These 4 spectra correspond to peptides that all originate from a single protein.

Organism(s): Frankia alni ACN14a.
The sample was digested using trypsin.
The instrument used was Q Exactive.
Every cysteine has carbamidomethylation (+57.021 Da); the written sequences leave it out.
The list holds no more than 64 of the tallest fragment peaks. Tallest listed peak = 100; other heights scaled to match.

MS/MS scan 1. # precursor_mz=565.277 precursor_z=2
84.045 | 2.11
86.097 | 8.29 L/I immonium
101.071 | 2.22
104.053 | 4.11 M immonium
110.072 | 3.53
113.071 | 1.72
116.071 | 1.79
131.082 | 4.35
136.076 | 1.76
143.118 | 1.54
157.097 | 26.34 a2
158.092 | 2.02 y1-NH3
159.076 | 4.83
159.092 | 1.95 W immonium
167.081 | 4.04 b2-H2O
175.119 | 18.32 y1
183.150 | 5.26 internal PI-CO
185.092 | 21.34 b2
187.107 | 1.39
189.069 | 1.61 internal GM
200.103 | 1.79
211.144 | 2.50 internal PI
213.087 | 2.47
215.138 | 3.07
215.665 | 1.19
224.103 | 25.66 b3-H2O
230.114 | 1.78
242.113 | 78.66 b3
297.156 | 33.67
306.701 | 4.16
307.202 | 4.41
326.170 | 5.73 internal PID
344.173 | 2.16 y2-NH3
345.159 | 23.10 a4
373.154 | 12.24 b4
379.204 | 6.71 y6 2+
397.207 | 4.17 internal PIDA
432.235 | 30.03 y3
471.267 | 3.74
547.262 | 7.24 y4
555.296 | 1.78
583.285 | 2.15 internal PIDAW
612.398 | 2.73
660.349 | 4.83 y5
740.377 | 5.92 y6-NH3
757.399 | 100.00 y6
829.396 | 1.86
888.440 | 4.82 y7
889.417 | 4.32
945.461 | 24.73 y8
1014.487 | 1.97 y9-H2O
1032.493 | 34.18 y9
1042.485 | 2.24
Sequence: PSGMPIDAWR
Estimated confidence: confident

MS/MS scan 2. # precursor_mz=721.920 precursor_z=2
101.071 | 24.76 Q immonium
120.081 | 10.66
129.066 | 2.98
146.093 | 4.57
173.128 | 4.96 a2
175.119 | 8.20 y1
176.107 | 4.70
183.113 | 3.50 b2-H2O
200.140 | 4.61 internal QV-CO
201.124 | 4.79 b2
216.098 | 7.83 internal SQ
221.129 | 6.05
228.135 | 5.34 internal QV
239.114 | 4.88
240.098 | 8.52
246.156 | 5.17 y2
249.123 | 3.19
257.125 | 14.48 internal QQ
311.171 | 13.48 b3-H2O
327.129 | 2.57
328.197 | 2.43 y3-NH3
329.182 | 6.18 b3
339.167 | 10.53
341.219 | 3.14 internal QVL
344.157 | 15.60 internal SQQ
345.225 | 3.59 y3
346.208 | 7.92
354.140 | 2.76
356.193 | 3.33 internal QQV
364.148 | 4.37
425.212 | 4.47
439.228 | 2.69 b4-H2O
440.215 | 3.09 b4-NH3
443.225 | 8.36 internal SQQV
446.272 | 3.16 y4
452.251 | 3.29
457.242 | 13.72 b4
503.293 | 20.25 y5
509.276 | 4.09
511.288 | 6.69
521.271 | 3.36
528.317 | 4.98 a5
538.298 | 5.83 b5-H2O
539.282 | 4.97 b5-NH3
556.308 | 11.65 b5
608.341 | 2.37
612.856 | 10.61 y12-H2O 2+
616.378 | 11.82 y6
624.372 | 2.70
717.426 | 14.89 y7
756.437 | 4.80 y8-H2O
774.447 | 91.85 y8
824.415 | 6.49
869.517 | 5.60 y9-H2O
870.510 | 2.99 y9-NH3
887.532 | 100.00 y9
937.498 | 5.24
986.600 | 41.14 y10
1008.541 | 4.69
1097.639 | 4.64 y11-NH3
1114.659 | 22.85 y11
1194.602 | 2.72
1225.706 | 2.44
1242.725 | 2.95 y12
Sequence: LSQQVLGTLGTVAR
Estimated confidence: confident

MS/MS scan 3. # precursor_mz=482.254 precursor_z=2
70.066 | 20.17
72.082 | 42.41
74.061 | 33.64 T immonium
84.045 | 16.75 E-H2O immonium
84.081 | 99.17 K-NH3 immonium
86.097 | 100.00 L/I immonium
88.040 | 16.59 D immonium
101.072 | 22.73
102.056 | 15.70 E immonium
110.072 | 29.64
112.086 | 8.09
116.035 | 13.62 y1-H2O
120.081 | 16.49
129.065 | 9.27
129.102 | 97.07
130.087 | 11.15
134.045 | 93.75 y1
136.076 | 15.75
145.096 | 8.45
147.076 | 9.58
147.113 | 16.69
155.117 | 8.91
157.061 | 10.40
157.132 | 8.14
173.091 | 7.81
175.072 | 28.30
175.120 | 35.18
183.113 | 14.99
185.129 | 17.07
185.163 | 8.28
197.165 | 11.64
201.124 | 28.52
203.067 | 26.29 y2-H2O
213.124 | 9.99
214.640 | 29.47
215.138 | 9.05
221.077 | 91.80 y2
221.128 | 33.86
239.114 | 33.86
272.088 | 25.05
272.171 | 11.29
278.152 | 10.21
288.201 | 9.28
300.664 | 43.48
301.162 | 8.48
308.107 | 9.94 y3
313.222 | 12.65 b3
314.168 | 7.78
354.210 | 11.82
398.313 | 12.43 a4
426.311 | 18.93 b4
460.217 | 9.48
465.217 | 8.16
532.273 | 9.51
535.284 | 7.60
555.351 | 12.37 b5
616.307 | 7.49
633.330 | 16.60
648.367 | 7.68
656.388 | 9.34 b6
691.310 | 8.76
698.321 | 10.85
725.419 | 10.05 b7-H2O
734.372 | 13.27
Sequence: KIAIETSSD
Estimated confidence: confident

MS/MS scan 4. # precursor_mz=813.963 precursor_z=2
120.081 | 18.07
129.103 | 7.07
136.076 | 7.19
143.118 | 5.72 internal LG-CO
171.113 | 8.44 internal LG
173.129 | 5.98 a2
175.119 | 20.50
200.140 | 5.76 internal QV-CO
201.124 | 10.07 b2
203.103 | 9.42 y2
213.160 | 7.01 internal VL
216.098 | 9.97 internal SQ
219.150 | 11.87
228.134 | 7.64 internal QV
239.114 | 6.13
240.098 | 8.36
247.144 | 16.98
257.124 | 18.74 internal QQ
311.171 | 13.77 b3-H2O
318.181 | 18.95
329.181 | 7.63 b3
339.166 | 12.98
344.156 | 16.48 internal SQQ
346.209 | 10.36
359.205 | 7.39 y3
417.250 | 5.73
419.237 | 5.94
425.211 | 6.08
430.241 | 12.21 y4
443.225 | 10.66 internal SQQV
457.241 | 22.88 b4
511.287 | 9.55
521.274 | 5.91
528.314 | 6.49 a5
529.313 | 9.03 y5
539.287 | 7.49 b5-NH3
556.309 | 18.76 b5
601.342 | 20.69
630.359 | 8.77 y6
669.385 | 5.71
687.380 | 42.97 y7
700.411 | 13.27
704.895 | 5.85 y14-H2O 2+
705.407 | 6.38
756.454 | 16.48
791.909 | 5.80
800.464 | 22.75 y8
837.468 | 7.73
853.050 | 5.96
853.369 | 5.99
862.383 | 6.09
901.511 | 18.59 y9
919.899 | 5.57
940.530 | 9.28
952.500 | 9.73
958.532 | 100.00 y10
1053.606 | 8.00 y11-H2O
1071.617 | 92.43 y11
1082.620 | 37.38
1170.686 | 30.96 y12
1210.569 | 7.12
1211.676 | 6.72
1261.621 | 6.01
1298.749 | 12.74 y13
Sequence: LSQQVLGTLGTVARPS
Estimated confidence: confident

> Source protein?
Molecular chaperone Hsp18 (Small heat shock protein) (Hsp18, Q0RIJ5).

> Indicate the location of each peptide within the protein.
LSQQVLGTLGTVAR (14-27), LSQQVLGTLGTVARPS (14-29), PSGMPIDAWR (28-37), KIAIETSSD (128-136).

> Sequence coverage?
The protein has 143 residues and they cover 33 of them (23%).